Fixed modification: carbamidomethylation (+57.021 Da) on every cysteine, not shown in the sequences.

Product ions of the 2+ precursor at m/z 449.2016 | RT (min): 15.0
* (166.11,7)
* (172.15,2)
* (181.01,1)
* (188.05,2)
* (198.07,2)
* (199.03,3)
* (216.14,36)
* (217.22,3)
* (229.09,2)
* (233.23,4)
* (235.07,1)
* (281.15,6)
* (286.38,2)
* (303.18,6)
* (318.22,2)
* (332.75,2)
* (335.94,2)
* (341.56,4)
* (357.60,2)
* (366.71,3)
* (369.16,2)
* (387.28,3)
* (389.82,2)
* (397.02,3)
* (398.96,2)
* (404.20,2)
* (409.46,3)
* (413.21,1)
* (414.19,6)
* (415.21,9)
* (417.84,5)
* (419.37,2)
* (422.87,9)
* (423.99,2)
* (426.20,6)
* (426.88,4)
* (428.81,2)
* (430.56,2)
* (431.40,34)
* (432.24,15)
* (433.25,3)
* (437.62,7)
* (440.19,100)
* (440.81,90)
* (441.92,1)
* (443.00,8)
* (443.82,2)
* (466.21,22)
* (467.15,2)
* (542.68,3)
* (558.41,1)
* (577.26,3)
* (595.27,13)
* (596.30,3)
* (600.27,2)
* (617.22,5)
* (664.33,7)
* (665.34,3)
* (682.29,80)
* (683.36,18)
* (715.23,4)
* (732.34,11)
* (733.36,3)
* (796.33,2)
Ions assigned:
y1 +F: 166.11
y2 +D: 281.15
y4 +GK: 466.21
y5 +E: 595.27
y6 +S: 682.29
y7 +N: 796.33
b2 +TN: 216.14
b3 +S: 303.18
b6 +EGK: 617.22
b7 +D: 732.34
y5-H2O: 577.26
y6-H2O: 664.33
b2-NH3: 199.03
b4-H2O: 414.19
b4-NH3: 415.21
b7-NH3: 715.23
a2: 188.05
prec-H2O^2+: 440.19
y4 13C: 467.15
y5 13C: 596.30
y6 13C: 683.36
b7 13C: 733.36
First choice: TNSEGKDF
Confidence: 99%
Calculated mass: 896.3876 Da
Precursor error: +1.2 ppm
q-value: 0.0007
Protein match: Vitamin K-dependent protein Z (PROZ, P22891)
Species: Homo sapiens
Order taken from the database: G5-K6

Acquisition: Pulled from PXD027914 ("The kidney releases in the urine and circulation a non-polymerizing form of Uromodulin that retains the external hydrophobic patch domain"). The sample originates from Homo sapiens. Sample details: method: Orbitrap Fusion Lumos, chymotrypsin digest, CID. Digestion enzyme: chymotrypsin. Fragmentation method: CID. Fragment m/z values are accurate only to about 0.5.